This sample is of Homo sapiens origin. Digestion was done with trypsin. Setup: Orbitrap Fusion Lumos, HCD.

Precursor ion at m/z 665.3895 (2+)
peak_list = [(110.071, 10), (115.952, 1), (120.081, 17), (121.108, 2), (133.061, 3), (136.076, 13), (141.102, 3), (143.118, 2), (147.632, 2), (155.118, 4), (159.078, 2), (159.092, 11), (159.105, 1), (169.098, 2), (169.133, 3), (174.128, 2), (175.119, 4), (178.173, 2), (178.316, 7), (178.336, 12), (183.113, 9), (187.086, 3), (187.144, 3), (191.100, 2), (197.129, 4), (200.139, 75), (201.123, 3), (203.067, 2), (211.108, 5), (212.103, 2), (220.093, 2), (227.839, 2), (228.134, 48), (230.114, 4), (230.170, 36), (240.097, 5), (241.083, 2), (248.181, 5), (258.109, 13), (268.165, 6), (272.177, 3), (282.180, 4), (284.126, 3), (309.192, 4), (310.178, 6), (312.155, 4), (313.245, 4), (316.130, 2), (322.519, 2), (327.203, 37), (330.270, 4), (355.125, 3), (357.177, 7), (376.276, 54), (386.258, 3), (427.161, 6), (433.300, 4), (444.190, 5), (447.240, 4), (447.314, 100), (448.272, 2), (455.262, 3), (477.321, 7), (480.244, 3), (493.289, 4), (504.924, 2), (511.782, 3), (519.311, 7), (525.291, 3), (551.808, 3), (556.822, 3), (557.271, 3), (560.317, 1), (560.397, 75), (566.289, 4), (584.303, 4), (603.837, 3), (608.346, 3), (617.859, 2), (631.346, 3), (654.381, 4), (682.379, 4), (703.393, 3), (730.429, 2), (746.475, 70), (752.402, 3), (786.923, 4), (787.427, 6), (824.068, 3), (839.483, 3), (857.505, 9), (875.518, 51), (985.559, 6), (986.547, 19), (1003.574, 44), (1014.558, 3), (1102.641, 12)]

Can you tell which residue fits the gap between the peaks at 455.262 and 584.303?
Taking the difference yields 129.041, in agreement with glutamate (E), residue mass 129.043.

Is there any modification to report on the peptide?
Yes - a TMT 6/10/11-plex tag on K9.

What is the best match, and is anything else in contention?
NLVQEWLAK(+229.16)
Confidence in the match: almost certain

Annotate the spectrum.
159.09  immonium W
200.14  a(2)
211.11  b(2)-NH3
228.13  b(2)
230.11  internal-QE-CO
230.17  whole tag
240.10  internal-QE-H2O
258.11  internal-QE
309.19  b(3)-H2O
310.18  b(3)-NH3
316.13  internal-EW
327.20  b(3)
357.18  internal-VQE
376.28  y(1)
444.19  internal-QEW
447.31  y(2)
455.26  b(4)
493.29  y(6)-H2O 2+
557.27  internal-QEWL
560.40  y(3)
566.29  b(5)-H2O
584.30  b(5)
746.48  y(4)
857.51  y(5)-H2O
875.52  y(5)
985.56  y(6)-H2O
986.55  y(6)-NH3
1003.57  y(6)
1102.64  y(7)

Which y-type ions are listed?
y1, y2, y3, y4, y5, y6 and y7.

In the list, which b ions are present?
b2, b3, b4 and b5.